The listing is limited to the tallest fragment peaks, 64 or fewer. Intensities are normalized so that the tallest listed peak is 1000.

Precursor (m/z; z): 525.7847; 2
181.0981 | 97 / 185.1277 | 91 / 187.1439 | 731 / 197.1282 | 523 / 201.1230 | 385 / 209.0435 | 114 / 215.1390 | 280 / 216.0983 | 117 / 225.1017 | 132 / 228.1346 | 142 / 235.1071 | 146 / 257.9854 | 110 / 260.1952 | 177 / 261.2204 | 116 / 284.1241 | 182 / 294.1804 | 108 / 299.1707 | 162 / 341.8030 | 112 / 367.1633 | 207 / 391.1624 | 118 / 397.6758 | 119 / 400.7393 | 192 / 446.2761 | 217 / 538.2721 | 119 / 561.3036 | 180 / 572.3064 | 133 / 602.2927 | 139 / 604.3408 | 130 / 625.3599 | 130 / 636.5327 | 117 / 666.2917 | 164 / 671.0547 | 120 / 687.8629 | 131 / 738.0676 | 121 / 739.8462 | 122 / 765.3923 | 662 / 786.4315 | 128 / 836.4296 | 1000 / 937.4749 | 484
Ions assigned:
836.4296,y7+
187.1439,a2+
765.3923,y6+
197.1282,b2-H2O+
937.4749,y8+
215.1390,b2+
446.2761,y3+
561.3036,y4+
260.1952,y2+
391.1624,int. AGFD
Likeliest peptide: LTAGFDWLK
Estimated confidence: 99%
Monoisotopic mass: 1049.5546 Da | Matched intensity: 52% | Bond coverage: 6 of 8 | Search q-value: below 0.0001 | Protein match: TonB-dependent receptor-related protein (CT0935, Q8KDV9) | Protein positions: 355-363 | Protein's organism: Chlorobaculum tepidum | Order not fixed by the main ion series: G4-F5, L8-K9

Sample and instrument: The sample was obtained from Chlorobaculum tepidum TLS. Conditions of this sample: material: whole cell lysate; time: 40 hours post incubation. Protease: trypsin. The data were collected using HCD fragmentation.